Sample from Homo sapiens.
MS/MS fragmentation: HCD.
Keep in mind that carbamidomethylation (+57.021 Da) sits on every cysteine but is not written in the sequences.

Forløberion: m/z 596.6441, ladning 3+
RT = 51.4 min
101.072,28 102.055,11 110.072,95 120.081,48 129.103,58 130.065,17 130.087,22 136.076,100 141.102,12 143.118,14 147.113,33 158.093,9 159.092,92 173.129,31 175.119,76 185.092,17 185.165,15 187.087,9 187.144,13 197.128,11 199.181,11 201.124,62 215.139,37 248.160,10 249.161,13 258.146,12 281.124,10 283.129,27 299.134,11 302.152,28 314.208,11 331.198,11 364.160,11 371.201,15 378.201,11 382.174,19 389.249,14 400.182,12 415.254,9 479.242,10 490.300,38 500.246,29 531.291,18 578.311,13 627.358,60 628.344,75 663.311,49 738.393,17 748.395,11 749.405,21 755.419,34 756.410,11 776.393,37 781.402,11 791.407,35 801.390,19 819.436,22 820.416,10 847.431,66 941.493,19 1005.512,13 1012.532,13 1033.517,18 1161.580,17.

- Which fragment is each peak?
  175.119 [y1]; 389.249 [y3]; 490.300 [y4]; 627.358 [y5]; 755.419 [y6]; 941.493 [y7]; 1012.532 [y8]; 371.201 [b3]; 500.246 [b4]; 663.311 [b5]; 776.393 [b6]; 847.431 [b7]; 1033.517 [b8]; 1161.580 [b9]; 158.093 [y1-NH3]; 738.393 [y6-NH3]; 748.395 [a6]; 819.436 [a7]; 1005.512 [a8]; 187.144 [internal-TL-CO]; 197.128 [internal-TL-H2O]; 215.139 [internal-TL]; 101.072 [imm Q]; 102.055 [imm E]; 110.072 [imm H]; 136.076 [imm Y]; 159.092 [imm W]

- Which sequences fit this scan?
  1. RVDEYLAWQHTTLR - 0.99

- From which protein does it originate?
  Glutathione S-transferase theta-1 (GSTT1, P30711), residues 94 to 107.

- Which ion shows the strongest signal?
  mz=136.076; ion=imm Y; description=the immonium ion of tyrosine

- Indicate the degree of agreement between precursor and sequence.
  The calculated value is m/z 596.6444, and the resulting error is -0.6 ppm.

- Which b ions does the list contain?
  b3, b4, b5, b6, b7, b8 and b9.